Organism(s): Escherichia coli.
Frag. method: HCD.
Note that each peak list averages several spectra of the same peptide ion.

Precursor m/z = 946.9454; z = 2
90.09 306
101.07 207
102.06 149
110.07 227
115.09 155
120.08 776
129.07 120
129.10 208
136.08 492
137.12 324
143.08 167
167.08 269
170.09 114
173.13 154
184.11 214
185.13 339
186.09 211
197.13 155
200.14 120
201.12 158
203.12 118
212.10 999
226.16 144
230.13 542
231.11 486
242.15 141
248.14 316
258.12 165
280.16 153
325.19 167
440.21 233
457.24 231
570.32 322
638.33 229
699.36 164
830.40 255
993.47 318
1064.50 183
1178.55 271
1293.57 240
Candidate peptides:
1) QFPNIDNAYMELGTNR[Label:13C(6)15N(4)] - 99%
Modifications: a heavy SILAC label on R16
Elemental formula: C75[13C]6H123N19[15N]4O27S
Share of listed intensity explained: 57%
Bond coverage: 9 of 15
Species: Escherichia coli
Order taken from the database: Q1-I5, G13-N15
Peak assignments:
90.09 306 none
101.07 207 a1
102.06 149 E immonium
110.07 227 none
115.09 155 none
120.08 776 F immonium
129.07 120 none
129.10 208 none
136.08 492 Y immonium
137.12 324 none
143.08 167 none
167.08 269 none
170.09 114 none
173.13 154 none
184.11 214 int(PN-28)
185.13 339 y1
186.09 211 none
197.13 155 none
200.14 120 none
201.12 158 none
203.12 118 none
212.10 999 int(PN)
226.16 144 none
230.13 542 none
231.11 486 none
242.15 141 none
248.14 316 a2
258.12 165 b2-18
280.16 153 none
325.19 167 int(PNI)
440.21 233 y4-17
457.24 231 y4
570.32 322 y5
638.33 229 none
699.36 164 y6
830.40 255 y7
993.47 318 y8
1064.50 183 y9
1178.55 271 y10
1293.57 240 y11